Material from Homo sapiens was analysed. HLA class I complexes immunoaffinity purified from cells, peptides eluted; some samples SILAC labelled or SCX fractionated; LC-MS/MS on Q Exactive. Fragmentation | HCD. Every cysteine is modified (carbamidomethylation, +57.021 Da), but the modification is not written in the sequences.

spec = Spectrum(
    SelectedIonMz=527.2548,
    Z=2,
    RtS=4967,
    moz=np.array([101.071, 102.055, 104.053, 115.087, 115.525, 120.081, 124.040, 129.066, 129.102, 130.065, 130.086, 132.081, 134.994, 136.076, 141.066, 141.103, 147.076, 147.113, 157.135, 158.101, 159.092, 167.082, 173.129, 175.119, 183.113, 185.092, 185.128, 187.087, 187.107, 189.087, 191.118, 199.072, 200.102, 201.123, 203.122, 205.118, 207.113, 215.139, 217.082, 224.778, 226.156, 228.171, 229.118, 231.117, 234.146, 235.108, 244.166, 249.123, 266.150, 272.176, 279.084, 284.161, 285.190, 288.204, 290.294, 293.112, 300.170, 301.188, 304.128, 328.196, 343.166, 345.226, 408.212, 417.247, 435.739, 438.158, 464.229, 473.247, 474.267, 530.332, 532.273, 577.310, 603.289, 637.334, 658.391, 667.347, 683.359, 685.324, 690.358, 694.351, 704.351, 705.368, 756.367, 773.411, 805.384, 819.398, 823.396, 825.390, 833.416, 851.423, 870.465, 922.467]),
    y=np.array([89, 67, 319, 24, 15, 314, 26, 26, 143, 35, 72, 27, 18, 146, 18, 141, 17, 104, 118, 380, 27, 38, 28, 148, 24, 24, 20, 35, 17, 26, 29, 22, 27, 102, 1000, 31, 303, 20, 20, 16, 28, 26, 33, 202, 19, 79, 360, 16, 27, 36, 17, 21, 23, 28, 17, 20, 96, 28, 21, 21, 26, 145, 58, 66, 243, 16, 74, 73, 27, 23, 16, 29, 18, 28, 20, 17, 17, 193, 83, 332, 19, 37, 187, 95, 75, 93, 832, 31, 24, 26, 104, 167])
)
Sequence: MVEGYQ(deam)GLR (prob. 99%)
PTMs: deamidation on Q6; Chemical formula: C45H72N12O15S; Precursor error: -1.0 ppm; Share of listed intensity explained: 44%; Protein: Plectin (PLEC, Q15149)
Explained peaks: 102.055 [Imm-E], 104.053 [Imm-M], 136.076 [Imm-Y], 175.119 [y1], 201.123 [int. VE-CO], 203.122 [a2], 229.118 [int. VE], 231.117 [b2], 288.204 [y2], 293.112 [int. YQ(deam)], 328.196 [y3-NH3], 345.226 [y3], 474.267 [y4], 637.334 [y5], 694.351 [y6], 805.384 [y7-H2O], 823.396 [y7], 922.467 [y8]